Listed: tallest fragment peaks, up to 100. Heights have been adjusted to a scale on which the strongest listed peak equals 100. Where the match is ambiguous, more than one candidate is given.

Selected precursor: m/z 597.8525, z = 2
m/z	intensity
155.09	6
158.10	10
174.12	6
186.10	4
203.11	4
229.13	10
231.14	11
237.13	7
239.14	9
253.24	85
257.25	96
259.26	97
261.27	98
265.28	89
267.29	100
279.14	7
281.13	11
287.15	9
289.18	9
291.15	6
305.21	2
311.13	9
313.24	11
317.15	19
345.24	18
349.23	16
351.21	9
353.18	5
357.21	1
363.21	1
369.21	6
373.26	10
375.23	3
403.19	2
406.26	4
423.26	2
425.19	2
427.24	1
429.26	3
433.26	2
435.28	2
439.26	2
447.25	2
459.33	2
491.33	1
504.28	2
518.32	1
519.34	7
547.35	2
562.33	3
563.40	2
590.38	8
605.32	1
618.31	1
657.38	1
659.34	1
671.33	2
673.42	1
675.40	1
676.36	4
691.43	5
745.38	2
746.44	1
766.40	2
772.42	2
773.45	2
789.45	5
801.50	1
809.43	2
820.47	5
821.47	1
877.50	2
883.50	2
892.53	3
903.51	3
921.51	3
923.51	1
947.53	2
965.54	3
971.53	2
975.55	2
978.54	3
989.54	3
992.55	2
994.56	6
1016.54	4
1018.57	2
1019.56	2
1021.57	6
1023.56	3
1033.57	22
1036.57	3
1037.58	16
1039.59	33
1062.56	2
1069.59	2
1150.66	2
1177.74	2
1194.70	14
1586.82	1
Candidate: [+304.2071]-TLATETVR
Estimated probability: 0.85
Other contenders: none close
Mods: a TMTpro tag on the N-terminus
Molecular formula: C45[13C]7H92N12[15N]2O17
Monoisotopic mass: 1193.6940 Da
Mass error: -3.0 ppm
Matched intensity: 7%
Peak identities: 305.21 -> cleaved tag, 375.23 -> y3, 406.26 -> b1, 504.28 -> y4, 519.34 -> b2, 590.38 -> b3, 605.32 -> y5, 659.34 -> y6-17, 673.42 -> b4-18, 676.36 -> y6, 691.43 -> b4, 772.42 -> y7-17, 789.45 -> y7, 820.47 -> b5, 903.51 -> b6-18, 921.51 -> b6, 1194.70 -> precursor

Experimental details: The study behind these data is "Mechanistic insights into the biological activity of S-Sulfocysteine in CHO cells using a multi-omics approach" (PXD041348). The sample comes from Cricetulus griseus. Sample details: run type: fraction series; strain: CHO-K1 GS; material: cells; extract: tryptic peptides, high pH reversed-phase fraction; fraction: fraction 2. Cleaved with trypsin. Analysis was carried out on timsTOF Pro.